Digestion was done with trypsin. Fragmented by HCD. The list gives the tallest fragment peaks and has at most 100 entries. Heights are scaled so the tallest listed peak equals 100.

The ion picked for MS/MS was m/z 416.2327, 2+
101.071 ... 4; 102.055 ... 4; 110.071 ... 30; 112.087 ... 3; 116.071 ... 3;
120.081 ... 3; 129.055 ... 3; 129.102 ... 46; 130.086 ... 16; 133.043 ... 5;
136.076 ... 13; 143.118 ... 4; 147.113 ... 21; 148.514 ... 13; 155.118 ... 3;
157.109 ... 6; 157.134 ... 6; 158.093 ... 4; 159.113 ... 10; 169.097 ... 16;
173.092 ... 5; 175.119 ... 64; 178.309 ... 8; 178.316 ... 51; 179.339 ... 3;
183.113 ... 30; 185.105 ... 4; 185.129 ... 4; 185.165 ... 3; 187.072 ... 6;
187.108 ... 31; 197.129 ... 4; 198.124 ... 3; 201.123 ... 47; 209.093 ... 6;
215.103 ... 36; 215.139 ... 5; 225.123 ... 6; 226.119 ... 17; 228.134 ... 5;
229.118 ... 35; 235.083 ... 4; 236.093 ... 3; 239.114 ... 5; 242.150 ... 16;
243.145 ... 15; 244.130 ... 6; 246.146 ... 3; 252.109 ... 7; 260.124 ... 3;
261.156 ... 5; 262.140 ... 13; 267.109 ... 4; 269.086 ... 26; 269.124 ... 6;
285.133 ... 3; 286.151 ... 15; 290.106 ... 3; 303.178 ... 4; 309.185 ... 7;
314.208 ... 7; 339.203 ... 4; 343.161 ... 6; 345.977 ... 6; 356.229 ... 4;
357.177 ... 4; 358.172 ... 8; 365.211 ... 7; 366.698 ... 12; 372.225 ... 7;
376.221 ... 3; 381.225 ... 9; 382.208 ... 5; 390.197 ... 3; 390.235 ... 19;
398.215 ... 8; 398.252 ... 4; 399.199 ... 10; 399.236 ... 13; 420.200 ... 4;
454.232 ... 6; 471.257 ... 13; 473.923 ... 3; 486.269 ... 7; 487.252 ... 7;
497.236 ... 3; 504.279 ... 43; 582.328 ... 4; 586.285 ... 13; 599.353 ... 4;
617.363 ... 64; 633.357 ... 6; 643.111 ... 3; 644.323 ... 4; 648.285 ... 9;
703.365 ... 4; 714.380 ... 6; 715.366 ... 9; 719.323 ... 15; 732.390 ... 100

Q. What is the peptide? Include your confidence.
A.
- VDINKDK (prob. 99%)

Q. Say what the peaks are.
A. y1 147.113, y2 262.140, y3 390.235, y4 504.279, y5 617.363, y5^2 309.185, y6 732.390, y6^2 366.698, b2 215.103, y1-H2O 129.102, y1-NH3 130.086, y2-H2O 244.130, y3-H2O 372.225, y4-H2O 486.269, y4-NH3 487.252, y5-H2O 599.353, y6-H2O 714.380, y6-NH3 715.366, a2 187.108, DIN internal 343.161, INK internal 356.229, NKD internal 358.172, DINK internal 471.257

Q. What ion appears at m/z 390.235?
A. m/z: 390.235 | Ion: y3 | Description: the last 3 residues (KDK), charge 1+